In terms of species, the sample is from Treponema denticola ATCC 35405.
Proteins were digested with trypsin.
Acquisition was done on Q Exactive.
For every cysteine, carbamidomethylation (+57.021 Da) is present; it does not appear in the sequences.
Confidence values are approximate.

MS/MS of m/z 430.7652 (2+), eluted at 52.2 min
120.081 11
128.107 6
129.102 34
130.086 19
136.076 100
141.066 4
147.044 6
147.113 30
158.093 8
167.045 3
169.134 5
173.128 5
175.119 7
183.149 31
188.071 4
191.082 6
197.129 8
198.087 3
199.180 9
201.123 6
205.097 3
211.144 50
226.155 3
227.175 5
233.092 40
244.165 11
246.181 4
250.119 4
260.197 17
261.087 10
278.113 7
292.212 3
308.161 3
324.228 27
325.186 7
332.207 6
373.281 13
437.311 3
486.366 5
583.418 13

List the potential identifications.
YNPIILK (99%)

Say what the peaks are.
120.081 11 unknown
128.107 6 unknown
129.102 34 y1-H2O+
130.086 19 y1-NH3+
136.076 100 imm. Y
141.066 4 unknown
147.044 6 unknown
147.113 30 y1+
158.093 8 unknown
167.045 3 unknown
169.134 5 unknown
173.128 5 unknown
175.119 7 unknown
183.149 31 internal-PI-CO
188.071 4 unknown
191.082 6 unknown
197.129 8 unknown
198.087 3 unknown
199.180 9 internal-II-CO
201.123 6 unknown
205.097 3 unknown
211.144 50 internal-PI
226.155 3 unknown
227.175 5 internal-II
233.092 40 unknown
244.165 11 unknown
246.181 4 unknown
250.119 4 a2+
260.197 17 y2+
261.087 10 b2-NH3+
278.113 7 b2+
292.212 3 y5++
308.161 3 unknown
324.228 27 internal-PII
325.186 7 internal-NPI
332.207 6 unknown
373.281 13 y3+
437.311 3 internal-PIIL
486.366 5 y4+
583.418 13 y5+

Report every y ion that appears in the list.
y1, y2, y3, y4 and y5.

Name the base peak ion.
The peak at m/z 136.076 is assigned to imm. Y, which represents the immonium ion of tyrosine.

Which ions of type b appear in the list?
b2.

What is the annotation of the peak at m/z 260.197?
m/z: 260.197 | Ion: y2+ | Description: the last 2 residues (LK), charge 1+